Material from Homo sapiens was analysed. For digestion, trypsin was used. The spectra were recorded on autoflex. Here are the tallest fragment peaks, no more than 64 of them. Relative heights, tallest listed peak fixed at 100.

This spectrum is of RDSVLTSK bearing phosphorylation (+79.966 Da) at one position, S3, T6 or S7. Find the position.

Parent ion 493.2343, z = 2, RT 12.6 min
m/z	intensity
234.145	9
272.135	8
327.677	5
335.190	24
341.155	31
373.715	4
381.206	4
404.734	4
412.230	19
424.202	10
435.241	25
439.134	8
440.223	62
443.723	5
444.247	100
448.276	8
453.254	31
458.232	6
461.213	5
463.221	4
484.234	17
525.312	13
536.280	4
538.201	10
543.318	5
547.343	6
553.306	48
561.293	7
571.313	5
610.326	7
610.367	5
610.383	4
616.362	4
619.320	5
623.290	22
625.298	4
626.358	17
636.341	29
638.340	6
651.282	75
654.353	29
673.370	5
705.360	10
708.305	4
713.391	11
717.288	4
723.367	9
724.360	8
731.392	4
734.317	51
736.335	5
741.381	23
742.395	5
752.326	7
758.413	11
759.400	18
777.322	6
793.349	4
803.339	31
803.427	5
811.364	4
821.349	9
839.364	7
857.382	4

It is S3, and not T6, that fits y3 at 335.190, b4 at 538.201 and b5 at 651.282. The signal assigned to y3 at 335.190, b4 at 538.201 and b5 at 651.282 is compatible with S3 and not with S7. The modification lies on S3, hence RDS(+79.97)VLTSK.

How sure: secure, 99%
Fragment annotation: y2 = 234.145; b2 = 272.135; b6-H3PO4++ = 327.677; y3 = 335.190; b3-H3PO4 = 341.155; b3 = 439.134; b4-H3PO4 = 440.223; prec-H3PO4++ = 444.247; y4 = 448.276; prec-H2O++ = 484.234; b4 = 538.201; y5 = 547.343; b5-H3PO4 = 553.306; y6-H3PO4 = 616.362; a5 = 623.290; b5 = 651.282; b6-H3PO4 = 654.353; y7-H3PO4 = 731.392; b6-H2O = 734.317; b7-H3PO4 = 741.381; b6 = 752.326; y7-H2O = 811.364; b7-H2O = 821.349; b7 = 839.364